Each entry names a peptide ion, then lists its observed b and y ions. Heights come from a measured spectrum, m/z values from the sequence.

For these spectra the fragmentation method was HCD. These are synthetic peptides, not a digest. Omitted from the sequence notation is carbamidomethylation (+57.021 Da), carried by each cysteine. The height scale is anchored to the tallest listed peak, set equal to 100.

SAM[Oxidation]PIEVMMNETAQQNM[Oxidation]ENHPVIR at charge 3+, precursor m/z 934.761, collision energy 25
159.076 [6%] (b2)
175.119 [7%] (y1)
288.203 [2%] (y2)
306.112 [23%] (b3)
403.165 [2%] (b4)
484.324 [18%] (y4)
516.249 [6%] (b5)
563.277 [1%] (y9(2+))
621.383 [3%] (y5)
645.291 [5%] (b6)
691.336 [1%] (y11(2+))
726.854 [2%] (y12(2+))
735.426 [2%] (y6)
744.360 [4%] (b7)
777.378 [3%] (y13(2+))
841.899 [4%] (y14(2+))
864.469 [2%] (y7)
898.921 [7%] (y15(2+))
964.441 [11%] (y16(2+))
1029.961 [24%] (y17(2+))
1079.495 [17%] (y18(2+))
1125.547 [3%] (y9)
1144.017 [27%] (y19(2+))
1200.559 [7%] (y20(2+))
1249.085 [100%] (y21(2+))
1253.606 [3%] (y10)
1452.701 [2%] (y12)

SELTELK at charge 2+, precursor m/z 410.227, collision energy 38
147.113 [81%] (y1)
217.082 [74%] (b2)
260.197 [100%] (y2)
389.239 [19%] (y3)
490.287 [57%] (y4)
603.371 [51%] (y5)
732.414 [6%] (y6)

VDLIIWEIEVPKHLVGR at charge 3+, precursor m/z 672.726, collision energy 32
175.119 [19%] (y1)
215.103 [32%] (b2)
232.140 [3%] (y2)
328.187 [92%] (b3)
331.209 [5%] (y3)
403.753 [13%] (y7(2+))
441.271 [31%] (b4)
444.293 [5%] (y4)
453.288 [12%] (y8(2+))
517.809 [5%] (y9(2+))
574.351 [25%] (y10(2+))
581.352 [12%] (y5)
638.872 [29%] (y11(2+))
731.912 [95%] (y12(2+))
788.454 [97%] (y13(2+))
806.500 [100%] (y7)
844.996 [27%] (y14(2+))
901.538 [12%] (y15(2+))
905.568 [26%] (y8)
959.051 [15%] (y16(2+))
1034.611 [31%] (y9)
1147.695 [19%] (y10)
1276.737 [17%] (y11)

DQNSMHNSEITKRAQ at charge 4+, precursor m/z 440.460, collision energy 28
147.076 [100%] (y1)
244.093 [23%] (b2)
302.182 [12%] (y5(2+))
358.724 [28%] (y6(2+))
374.215 [11%] (y3)
395.211 [25%] (y10(3+))
438.891 [21%] (y11(3+))
466.762 [10%] (y8(2+))
467.902 [56%] (y12(3+))
502.310 [14%] (y4)
505.916 [81%] (y13(3+))
523.783 [49%] (y9(2+))
592.313 [51%] (y10(2+))
603.357 [31%] (y5)
657.833 [17%] (y11(2+))

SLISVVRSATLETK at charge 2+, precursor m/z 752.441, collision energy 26
147.113 [20%] (y1)
201.123 [19%] (b2)
248.160 [98%] (y2)
314.207 [8%] (b3)
377.203 [15%] (y3)
401.239 [7%] (b4)
490.287 [8%] (y4)
500.308 [2%] (b5)
591.335 [7%] (y5)
595.841 [11%] (y11(2+))
628.864 [4%] (b12(2+))
652.383 [30%] (y12(2+))
662.372 [2%] (y6)
708.925 [3%] (y13(2+))
749.404 [9%] (y7)
755.477 [4%] (b7)
905.505 [8%] (y8)
913.547 [13%] (b9)
1004.573 [12%] (y9)
1014.594 [14%] (b10)
1103.642 [3%] (y10)
1127.678 [23%] (b11)
1190.674 [20%] (y11)
1256.721 [100%] (b12)
1303.758 [6%] (y12)
1357.769 [21%] (b13)

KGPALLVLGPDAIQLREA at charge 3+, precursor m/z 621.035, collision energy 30
186.124 [2%] (b2)
219.098 [3%] (y2)
308.674 [4%] (y5(2+))
340.229 [7%] (b7(2+))
365.216 [5%] (y6(2+))
375.199 [24%] (y3)
396.771 [3%] (b8(2+))
467.298 [12%] (b5)
488.283 [45%] (y4)
506.775 [68%] (y9(2+))
531.321 [18%] (b11(2+))
535.285 [19%] (y10(2+))
566.840 [14%] (b12(2+))
580.382 [31%] (b6)
591.828 [6%] (y11(2+))
616.341 [100%] (y5)
679.450 [73%] (b7)
687.411 [22%] (b14(2+))
729.425 [45%] (y6)
792.534 [47%] (b8)
800.462 [33%] (y7)
849.556 [45%] (b9)
915.489 [28%] (y8)
1012.542 [25%] (y9)
1061.635 [8%] (b11)
1069.564 [27%] (y10)
1132.672 [20%] (b12)
1182.648 [4%] (y11)
1245.757 [4%] (b13)

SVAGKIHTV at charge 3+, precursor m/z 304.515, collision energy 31
110.071 [100%] (immonium H)
118.086 [34%] (y1)
187.108 [33%] (b2)
219.134 [62%] (y2)
327.700 [24%] (y6(2+))
356.193 [72%] (y3)
363.219 [10%] (y7(2+))
469.277 [28%] (y4)
597.372 [10%] (y5)
654.393 [39%] (y6)
725.430 [16%] (y7)

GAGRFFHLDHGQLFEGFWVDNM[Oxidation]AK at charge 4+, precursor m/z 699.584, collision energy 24
129.066 [1%] (b2)
147.113 [4%] (y1)
218.150 [3%] (y2)
347.165 [10%] (y6(2+))
365.185 [2%] (y3)
387.196 [1%] (b7(2+))
440.205 [35%] (y7(2+))
441.883 [6%] (b12(3+))
479.228 [14%] (y4)
479.578 [7%] (b13(3+))
513.739 [7%] (y8(2+))
528.600 [6%] (b14(3+))
569.781 [1%] (b10(2+))
571.615 [15%] (b15(3+))
590.622 [33%] (b16(3+))
594.255 [74%] (y5)
636.325 [2%] (b6)
639.645 [3%] (b17(3+))
662.321 [23%] (b12(2+))
693.324 [100%] (y6)
701.671 [21%] (b18(3+))
718.863 [31%] (b13(2+))
773.384 [4%] (b7)
792.397 [24%] (b14(2+))
856.918 [30%] (b15(2+))
879.403 [46%] (y7)
885.429 [85%] (b16(2+))
958.963 [89%] (b17(2+))
1026.471 [4%] (y8)
1052.003 [14%] (b18(2+))
1083.493 [8%] (y9)
1212.535 [4%] (y10)

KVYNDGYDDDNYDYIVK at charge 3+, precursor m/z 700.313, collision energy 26
147.113 [59%] (y1)
228.171 [22%] (b2)
246.181 [65%] (y2)
310.656 [13%] (b5(2+))
339.166 [10%] (b6(2+))
359.265 [24%] (y3)
391.234 [26%] (b3)
400.713 [12%] (y6(2+))
457.735 [7%] (y7(2+))
478.211 [3%] (b8(2+))
505.277 [10%] (b4)
522.329 [38%] (y4)
535.725 [3%] (b9(2+))
593.238 [7%] (b10(2+))
620.304 [28%] (b5)
630.275 [3%] (y10(2+))
637.356 [100%] (y5)
650.260 [5%] (b11(2+))
677.325 [96%] (b6)
731.792 [11%] (b12(2+))
789.305 [8%] (b13(2+))
800.419 [93%] (y6)
840.389 [60%] (b7)
870.837 [4%] (b14(2+))
914.462 [46%] (y7)
955.416 [34%] (b8)
1029.489 [31%] (y8)
1070.443 [19%] (b9)
1144.516 [24%] (y9)
1185.469 [23%] (b10)
1259.543 [26%] (y10)
1299.512 [18%] (b11)
1577.603 [4%] (b13)

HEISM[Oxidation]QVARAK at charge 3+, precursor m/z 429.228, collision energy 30
147.113 [18%] (y1)
218.150 [3%] (y2)
267.109 [20%] (b2)
272.682 [3%] (y5(2+))
307.634 [3%] (b5(2+))
371.663 [2%] (b6(2+))
374.251 [6%] (y3)
380.193 [17%] (b3)
445.288 [100%] (y4)
453.745 [6%] (y8(2+))
467.225 [21%] (b4)
510.287 [3%] (y9(2+))
534.766 [2%] (b9(2+))
544.357 [52%] (y5)
614.260 [18%] (b5)
672.415 [24%] (y6)
742.319 [14%] (b6)